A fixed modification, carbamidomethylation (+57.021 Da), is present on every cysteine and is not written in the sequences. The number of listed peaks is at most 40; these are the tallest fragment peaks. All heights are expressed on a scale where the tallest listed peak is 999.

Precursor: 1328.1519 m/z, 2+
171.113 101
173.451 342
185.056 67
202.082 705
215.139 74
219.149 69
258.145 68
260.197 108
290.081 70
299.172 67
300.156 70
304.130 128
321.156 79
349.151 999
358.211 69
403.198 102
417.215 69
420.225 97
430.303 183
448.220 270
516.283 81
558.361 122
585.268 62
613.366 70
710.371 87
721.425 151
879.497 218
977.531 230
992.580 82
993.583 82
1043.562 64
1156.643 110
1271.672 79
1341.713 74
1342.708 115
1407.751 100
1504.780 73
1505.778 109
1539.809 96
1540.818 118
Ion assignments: 260.197 (y2 +IK), 430.303 (y4 +GI), 558.361 (y5 +Q), 721.425 (y6 +Y), 879.497 (y8 +GT), 992.580 (y9 +L), 1341.713 (y12 +ADY), 1504.780 (y13 +Y), 202.082 (b2 +SN), 349.151 (b3 +F), 448.220 (b4 +V), 185.056 (b2-NH3), 321.156 (a3), 420.225 (a4), 171.113 (internal-LG), 215.139 (internal-IT), 290.081 (internal-CE), 299.172 (internal-QGI), 993.583 (y9 13C), 1342.708 (y12 13C), 1505.778 (y13 13C)
Leading candidate: SNFVITCESLYADYLGTYQGIIK (confidence 99%)
Mods: only the fixed ones; Theoretical neutral mass: 2654.2938 Da; Precursor neutral mass: 2654.289 Da

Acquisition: The sample was taken from Fusobacterium nucleatum subsp. nucleatum ATCC 23726. Conditions of this sample: strain: ATCC 23726; material: cells; genome: NZ_CP028109.1. The protein sample was treated with trypsin for digestion. Setup: Orbitrap Fusion, HCD.